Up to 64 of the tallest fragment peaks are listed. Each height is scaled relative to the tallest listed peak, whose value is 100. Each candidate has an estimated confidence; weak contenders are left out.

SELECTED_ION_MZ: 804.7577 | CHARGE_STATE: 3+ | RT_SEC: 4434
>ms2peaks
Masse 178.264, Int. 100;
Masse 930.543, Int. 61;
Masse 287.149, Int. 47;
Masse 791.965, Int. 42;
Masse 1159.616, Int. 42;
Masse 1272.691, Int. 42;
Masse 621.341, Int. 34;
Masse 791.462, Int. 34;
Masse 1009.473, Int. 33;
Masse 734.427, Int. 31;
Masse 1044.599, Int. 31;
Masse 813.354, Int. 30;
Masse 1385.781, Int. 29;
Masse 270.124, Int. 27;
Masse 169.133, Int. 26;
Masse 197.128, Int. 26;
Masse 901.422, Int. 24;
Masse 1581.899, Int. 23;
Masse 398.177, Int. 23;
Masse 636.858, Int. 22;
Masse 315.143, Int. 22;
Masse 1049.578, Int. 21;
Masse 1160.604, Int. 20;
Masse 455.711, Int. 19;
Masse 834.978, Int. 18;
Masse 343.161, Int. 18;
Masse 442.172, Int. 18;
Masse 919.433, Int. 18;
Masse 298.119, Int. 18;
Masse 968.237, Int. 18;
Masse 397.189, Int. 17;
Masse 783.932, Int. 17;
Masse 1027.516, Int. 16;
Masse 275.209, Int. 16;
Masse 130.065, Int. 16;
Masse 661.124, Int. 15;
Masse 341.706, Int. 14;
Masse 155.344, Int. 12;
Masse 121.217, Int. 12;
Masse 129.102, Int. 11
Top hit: QWVDQSSPVLLDNPVLGSMAKK
Confidence: 0.99
PTMs: none
Molecular formula: C107H174N28O33S
Share of listed intensity explained: 65%
Backbone bonds with an ion: 11 of 21
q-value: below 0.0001
Source protein: Estradiol 17 beta-dehydrogenase 5 (Akr1c6, P70694)
Organism: Mus musculus
Precursor neutral mass: 2411.251 Da
Order not shown by the fragments: Q1-W2, V3-S6, P8-V9, P14-V15, G17-A20
Interpreted peaks: {"129.102": "y1-H2O", "169.133": "PV-CO internal", "197.128": "PV internal", "275.209": "y2", "287.149": "a2", "298.119": "b2-NH3", "315.143": "b2", "343.161": "VDQ internal", "397.189": "b3-NH3", "621.341": "y6", "636.858": "y12^2+", "734.427": "y7", "791.462": "y15^2+", "791.965": "y15^2+ isotope", "813.354": "b7-H2O", "834.978": "y16^2+", "930.543": "y9", "1009.473": "b9-H2O", "1044.599": "y10", "1049.578": "y20^2+", "1159.616": "y11", "1272.691": "y12", "1385.781": "y13", "1581.899": "y15"}

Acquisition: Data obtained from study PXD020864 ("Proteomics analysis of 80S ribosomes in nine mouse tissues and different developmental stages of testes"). Source species: Mus musculus. The study profiles the protein composition of 80S monosomes purified from nine adult mouse tissues to look for tissue-specific ribosome heterogeneity. It also profiles testes at 1, 2, 3 and 4 weeks after birth to follow ribosome composition during testis development. Enzyme used for proteolysis: trypsin. Instrument used: Orbitrap Fusion Lumos. Fragmentation used: HCD.